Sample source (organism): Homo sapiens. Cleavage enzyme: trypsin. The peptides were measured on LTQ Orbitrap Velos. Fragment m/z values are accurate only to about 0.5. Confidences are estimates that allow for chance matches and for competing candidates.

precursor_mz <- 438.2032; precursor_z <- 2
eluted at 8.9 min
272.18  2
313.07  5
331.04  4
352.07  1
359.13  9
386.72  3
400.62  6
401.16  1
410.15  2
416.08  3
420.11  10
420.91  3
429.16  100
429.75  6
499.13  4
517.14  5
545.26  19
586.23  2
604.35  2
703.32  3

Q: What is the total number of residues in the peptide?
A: Residue count: 8.

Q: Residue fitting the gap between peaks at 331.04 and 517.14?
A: Observed 186.10, residue mass 186.08, matched to tryptophan (W).

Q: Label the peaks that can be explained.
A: 429.16 = precursor-H2O++; 545.26 = y4; 359.13 = y3; 400.62 = y7-H2O++; 313.07 = b4-H2O; 517.14 = b5; 331.04 = b4; 499.13 = b5-H2O; 703.32 = y6; 272.18 = y2; 586.23 = b6-H2O

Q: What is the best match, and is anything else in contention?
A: GDGTWSPR
Match confidence: 99%

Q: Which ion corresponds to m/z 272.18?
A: m/z 272.18 is identified as y2, representing the last 2 residues (PR), charge 1+.

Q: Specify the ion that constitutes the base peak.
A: m/z 429.16 represents precursor-H2O++, namely the whole peptide after loss of water.

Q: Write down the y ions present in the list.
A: y2, y3, y4 and y6.